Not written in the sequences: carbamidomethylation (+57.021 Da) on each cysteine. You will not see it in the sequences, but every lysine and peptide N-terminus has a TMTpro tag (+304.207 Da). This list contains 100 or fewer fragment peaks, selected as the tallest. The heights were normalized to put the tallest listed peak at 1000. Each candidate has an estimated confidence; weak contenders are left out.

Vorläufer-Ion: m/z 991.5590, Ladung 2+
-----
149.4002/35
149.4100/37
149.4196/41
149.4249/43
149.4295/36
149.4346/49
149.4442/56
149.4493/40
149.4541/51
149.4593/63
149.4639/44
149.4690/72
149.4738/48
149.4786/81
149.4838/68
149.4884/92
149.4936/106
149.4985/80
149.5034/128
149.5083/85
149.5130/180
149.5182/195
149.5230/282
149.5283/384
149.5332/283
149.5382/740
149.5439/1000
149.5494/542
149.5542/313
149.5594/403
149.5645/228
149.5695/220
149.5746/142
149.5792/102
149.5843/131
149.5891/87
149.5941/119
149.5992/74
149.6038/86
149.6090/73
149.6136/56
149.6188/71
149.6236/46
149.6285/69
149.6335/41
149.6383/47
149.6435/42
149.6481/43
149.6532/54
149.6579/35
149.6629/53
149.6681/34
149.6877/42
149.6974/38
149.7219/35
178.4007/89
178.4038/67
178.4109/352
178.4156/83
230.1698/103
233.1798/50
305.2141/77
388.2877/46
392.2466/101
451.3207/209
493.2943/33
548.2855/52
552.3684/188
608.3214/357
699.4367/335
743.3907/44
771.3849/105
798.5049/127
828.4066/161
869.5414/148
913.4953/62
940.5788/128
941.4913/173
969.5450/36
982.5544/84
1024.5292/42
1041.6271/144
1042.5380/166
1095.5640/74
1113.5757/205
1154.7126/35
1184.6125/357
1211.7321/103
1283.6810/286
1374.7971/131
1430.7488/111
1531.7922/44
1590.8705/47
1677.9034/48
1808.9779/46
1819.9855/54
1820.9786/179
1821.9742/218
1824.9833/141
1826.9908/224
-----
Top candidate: STDYGLTAAVFTK
Match confidence: 0.99
Calculated mass: 1981.1017 Da
Cleavages seen: 12 of 12
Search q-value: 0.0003
Protein: Retinaldehyde dehydrogenase 3 (ALDH1A3, P47895)
Order not fixed by the main ion series: none
Labelled peaks: intact tag at 305.2141 | b1 at 392.2466 | y1 at 451.3207 | b2 at 493.2943 | y2 at 552.3684 | b3 at 608.3214 | y3 at 699.4367 | a4 at 743.3907 | b4 at 771.3849 | y4 at 798.5049 | b5 at 828.4066 | y5 at 869.5414 | a6 at 913.4953 | y6 at 940.5788 | b6 at 941.4913 | prec-H2O(2+) at 982.5544 | b7-H2O at 1024.5292 | y7 at 1041.6271 | b7 at 1042.5380 | b8-H2O at 1095.5640 | b8 at 1113.5757 | y8 at 1154.7126 | b9 at 1184.6125 | y9 at 1211.7321 | b10 at 1283.6810 | y10 at 1374.7971 | b11 at 1430.7488 | b12 at 1531.7922 | y12 at 1590.8705

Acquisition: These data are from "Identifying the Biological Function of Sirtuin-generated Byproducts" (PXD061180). The sample derives from Homo sapiens. Recorded for this sample: strain: HCT116; material: cell lysate; extract: soluble fraction after 48-58 °C heat gradient; multiplexed treatments: water control, O-acetyl-ADP-ribose, ADP-ribose, nicotinamide, NAD, AMP (1 mM each). Protein cleavage by trypsin. Mass spectrometer: Orbitrap Fusion Lumos. Fragmentation method: HCD.